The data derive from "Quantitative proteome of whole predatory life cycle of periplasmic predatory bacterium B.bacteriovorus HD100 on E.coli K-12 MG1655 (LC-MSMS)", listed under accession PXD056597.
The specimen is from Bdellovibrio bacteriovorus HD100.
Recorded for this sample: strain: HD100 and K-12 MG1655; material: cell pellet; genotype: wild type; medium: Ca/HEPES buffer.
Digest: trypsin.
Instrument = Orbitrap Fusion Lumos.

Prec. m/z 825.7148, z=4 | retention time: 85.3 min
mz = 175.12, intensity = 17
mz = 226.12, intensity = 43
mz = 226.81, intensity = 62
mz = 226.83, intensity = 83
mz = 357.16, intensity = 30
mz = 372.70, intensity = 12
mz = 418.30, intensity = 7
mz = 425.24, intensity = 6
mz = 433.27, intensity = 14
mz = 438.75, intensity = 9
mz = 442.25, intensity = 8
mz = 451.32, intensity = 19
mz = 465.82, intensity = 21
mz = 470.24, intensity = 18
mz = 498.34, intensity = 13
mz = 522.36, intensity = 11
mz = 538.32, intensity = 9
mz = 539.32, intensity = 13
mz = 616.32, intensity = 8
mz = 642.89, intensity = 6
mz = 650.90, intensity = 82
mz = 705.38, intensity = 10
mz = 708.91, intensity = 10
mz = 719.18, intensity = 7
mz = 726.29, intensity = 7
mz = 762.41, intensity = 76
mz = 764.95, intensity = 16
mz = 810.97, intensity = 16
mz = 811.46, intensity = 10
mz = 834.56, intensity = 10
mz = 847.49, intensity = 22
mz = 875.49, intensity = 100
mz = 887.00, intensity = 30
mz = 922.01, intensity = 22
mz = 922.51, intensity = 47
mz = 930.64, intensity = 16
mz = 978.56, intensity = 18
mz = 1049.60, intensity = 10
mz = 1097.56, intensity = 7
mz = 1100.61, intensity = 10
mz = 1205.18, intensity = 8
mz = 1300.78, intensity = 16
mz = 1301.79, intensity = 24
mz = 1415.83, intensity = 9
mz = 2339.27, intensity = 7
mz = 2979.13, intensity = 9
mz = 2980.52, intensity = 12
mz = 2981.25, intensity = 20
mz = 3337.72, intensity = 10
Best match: [TMTpro]-QAGGSGIPQMLIANELDPASDK[TMTpro]PLIR
Confidence in the match: 0.99
Could also be: none close
Calculated mass: 3298.8204 Da
Precursor mass error: +2.9 ppm
Bond coverage: 13 of 25
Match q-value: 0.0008
Precursor neutral mass: 3298.830 Da
Ions assigned: 875.49 (b7), 650.90 (y9(2+)), 762.41 (b6), 922.51 (y14(2+) 13C), 226.12 (int(PQ)), 357.16 (int(PQM)), 1301.79 (y9 13C), 922.01 (y14(2+)), 847.49 (a7), 465.82 (y5(2+)), 470.24 (int(IPQM)), 978.56 (y15(2+)), 175.12 (y1), 1300.78 (y9), 930.64 (y5), 764.95 (y11(2+)), 433.27 (b1), 498.34 (y4), 705.38 (b5), 1100.61 (b9), 1415.83 (y10)